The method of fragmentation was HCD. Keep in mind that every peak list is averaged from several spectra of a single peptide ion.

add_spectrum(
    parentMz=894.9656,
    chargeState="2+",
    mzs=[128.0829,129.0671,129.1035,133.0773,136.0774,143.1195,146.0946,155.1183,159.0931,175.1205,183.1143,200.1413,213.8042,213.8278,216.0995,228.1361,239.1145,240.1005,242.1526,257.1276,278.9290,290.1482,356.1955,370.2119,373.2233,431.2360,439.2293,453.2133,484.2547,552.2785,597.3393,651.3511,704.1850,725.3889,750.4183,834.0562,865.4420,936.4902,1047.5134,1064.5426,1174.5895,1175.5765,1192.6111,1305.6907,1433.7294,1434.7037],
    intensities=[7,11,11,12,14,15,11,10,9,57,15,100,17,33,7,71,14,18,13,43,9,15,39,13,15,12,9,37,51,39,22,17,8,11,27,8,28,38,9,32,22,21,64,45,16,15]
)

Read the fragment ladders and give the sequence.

The neutral mass calculated from the precursor m/z 894.9656 and charge 2+ is 1787.917 Da.

Here is the y series, read from the C-terminus and starting from water plus a proton (19.018):
y1 175.1205: +156.1027 = R
y2 290.1482: +115.0277 = D
y3 453.2133: +163.0651 = Y
y4 552.2785: +99.0652 = V
y5 651.3511: +99.0726 = V
y6 750.4183: +99.0672 = V
y7 865.4420: +115.0237 = D
y8 936.4902: +71.0482 = A
y9 1064.5426: +128.0524 = Q
y10 1192.6111: +128.0685 = Q
y11 1305.6907: +113.0796 = L/I
Beyond the last y ion, up to the whole peptide (MH+): 483.23 = a gap, left open

Here is the b series, read from the N-terminus and starting from a proton (1.007):
b2 228.1361: +227.1288 = tentatively A + R, or L/I + N, or Q + V, order unknown
b3 356.1955: +128.0594 = Q
b4 484.2547: +128.0592 = Q
b5 597.3393: +113.0846 = L/I

Result: {227.1288}QQLQQADVVVYDR, incomplete where a mass is shown. Mass does not tell L from I, so L stands for either.

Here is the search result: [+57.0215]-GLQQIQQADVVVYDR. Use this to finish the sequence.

227.1288 = [+57.0215]-GL (calculated 227.127)
Calculated mass 1787.917 Da; observed 1787.917 Da.

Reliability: very strong, 99%
Peak assignments: 136.0774 immonium Y; 175.1205 y1; 200.1413 a2; 228.1361 b2; 242.1526 internal LQ; 257.1276 internal QQ; 290.1482 y2; 356.1955 b3; 370.2119 internal LQQ; 453.2133 y3; 484.2547 b4; 552.2785 y4; 597.3393 b5; 651.3511 y5; 750.4183 y6; 865.4420 y7; 936.4902 y8; 1047.5134 y9-NH3; 1064.5426 y9; 1174.5895 y10-H2O; 1175.5765 y10-NH3; 1192.6111 y10; 1305.6907 y11